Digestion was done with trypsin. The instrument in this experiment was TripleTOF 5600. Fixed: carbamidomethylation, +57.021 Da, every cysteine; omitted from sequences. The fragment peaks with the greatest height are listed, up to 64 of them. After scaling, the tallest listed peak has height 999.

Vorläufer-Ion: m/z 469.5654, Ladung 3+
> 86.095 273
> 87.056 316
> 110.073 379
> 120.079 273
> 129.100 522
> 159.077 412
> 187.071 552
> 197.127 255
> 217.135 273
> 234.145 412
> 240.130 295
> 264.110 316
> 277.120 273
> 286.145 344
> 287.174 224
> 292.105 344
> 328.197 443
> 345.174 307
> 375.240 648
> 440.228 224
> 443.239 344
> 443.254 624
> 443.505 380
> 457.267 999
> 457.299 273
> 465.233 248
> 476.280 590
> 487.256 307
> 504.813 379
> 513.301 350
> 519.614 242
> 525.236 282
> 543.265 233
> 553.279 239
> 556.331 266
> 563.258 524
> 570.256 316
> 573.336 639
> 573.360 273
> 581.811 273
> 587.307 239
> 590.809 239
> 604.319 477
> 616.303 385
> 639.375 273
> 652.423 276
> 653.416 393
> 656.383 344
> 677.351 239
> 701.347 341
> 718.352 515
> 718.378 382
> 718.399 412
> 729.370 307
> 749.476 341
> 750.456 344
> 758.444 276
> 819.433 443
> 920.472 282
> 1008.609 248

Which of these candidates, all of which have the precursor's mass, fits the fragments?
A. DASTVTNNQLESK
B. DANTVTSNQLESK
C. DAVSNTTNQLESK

The peptide is DAVSNTTNQLESK (C).

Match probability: 99%
Identified fragments:
- 86.10: imm. L/I
- 87.06: imm. N
- 159.08: a2
- 187.07: b2
- 234.15: y2
- 286.15: b3
- 345.17: y3-H2O
- 476.28: y4
- 570.26: b6-H2O
- 587.31: y5-NH3
- 604.32: y5
- 701.35: y6-NH3
- 718.38: y6
- 819.43: y7
- 920.47: y8